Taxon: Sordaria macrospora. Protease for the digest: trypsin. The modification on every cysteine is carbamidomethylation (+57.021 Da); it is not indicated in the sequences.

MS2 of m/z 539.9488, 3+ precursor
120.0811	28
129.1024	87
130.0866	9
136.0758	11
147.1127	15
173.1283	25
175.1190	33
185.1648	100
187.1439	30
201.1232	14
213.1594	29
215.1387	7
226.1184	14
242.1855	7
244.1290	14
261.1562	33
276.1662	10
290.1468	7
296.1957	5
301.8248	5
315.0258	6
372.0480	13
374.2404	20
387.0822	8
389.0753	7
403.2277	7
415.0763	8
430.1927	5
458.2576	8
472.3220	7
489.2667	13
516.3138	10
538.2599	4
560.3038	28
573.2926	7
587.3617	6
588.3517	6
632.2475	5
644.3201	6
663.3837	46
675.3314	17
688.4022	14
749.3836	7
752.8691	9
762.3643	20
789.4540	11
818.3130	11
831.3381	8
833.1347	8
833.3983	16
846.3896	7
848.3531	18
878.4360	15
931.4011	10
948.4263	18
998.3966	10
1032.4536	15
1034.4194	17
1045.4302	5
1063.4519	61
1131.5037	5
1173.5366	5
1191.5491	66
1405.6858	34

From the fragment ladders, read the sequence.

Since the precursor at m/z 539.9488 has charge 3+, its neutral mass is 1616.825 Da.

Reading from the C-terminal end, the y series starts at water plus a proton (19.018):
y1 147.1127: +128.0949 = K
y2 261.1562: +114.0435 = N
y3 374.2404: +113.0842 = L/I
y4 489.2667: +115.0263 = D
y5 560.3038: +71.0371 = A
y6 675.3314: +115.0276 = D
y7 762.3643: +87.0329 = S
y8 833.3983: +71.0340 = A
y9 948.4263: +115.0280 = D
y10 1063.4519: +115.0256 = D
y11 1191.5491: +128.0972 = K
y13 1405.6858: +214.1367 = possibly L/I + T (order not shown)
MH+ minus the last y ion: 212.15 = possibly L/I + V (order not shown)

Combined: (212.15 Da)(214.1367 Da)KDDASDADLNK. These steps give only the mass of each gap. I and L are not distinguished.

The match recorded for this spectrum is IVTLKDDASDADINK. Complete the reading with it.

IV weighs 212.152, for the gap of 212.15.
TL weighs 214.132, for the gap of 214.1367.
The whole peptide comes to 1616.826 Da, against 1616.825 measured.

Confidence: high
Assignments: {"y1": 147.1127, "y2": 261.1562, "y3": 374.2404, "y4": 489.2667, "y5": 560.3038, "y6": 675.3314, "y7": 762.3643, "y8": 833.3983, "y9": 948.4263, "y10": 1063.4519, "y11": 1191.5491, "y13": 1405.6858, "b2": 213.1594, "y1-H2O": 129.1024, "y1-NH3": 130.0866, "y2-NH3": 244.1290, "y9-NH3": 931.4011, "y11-H2O": 1173.5366, "b3-H2O": 296.1957, "a2": 185.1648, "internal VT-CO": 173.1283, "internal TL-CO": 187.1439, "internal VT": 201.1232, "internal TL": 215.1387, "internal LK": 242.1855, "internal KDDA": 430.1927, "internal TLKD": 458.2576}